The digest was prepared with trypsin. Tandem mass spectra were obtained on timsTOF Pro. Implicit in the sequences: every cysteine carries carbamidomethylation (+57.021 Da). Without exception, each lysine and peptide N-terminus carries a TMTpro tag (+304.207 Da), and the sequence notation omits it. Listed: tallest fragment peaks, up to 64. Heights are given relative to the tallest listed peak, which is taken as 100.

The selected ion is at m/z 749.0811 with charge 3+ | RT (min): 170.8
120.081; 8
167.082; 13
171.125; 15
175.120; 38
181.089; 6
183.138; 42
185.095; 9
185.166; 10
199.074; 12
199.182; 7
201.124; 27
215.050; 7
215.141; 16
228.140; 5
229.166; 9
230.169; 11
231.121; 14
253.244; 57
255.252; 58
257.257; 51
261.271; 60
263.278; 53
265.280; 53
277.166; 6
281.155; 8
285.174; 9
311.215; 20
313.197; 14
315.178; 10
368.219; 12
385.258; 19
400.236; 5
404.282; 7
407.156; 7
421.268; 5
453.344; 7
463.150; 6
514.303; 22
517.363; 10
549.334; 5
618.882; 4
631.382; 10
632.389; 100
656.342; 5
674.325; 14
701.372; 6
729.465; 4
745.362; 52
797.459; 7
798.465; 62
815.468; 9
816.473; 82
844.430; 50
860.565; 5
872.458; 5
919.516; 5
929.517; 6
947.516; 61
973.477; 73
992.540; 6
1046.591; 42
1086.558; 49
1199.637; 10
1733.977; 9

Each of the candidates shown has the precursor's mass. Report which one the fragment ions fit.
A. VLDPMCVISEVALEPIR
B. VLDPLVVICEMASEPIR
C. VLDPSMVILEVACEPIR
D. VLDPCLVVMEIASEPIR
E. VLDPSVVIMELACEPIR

C

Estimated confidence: 99%
What each peak is:
175.120	y1
385.258	y3
404.282	b1
514.303	y4
517.363	b2
632.389	b3
674.325	y5
745.362	y6
798.465	b5-H2O
816.473	b5
844.430	y7
919.516	a6
929.517	b6-H2O
947.516	b6
973.477	y8
1046.591	b7
1086.558	y9
1199.637	y10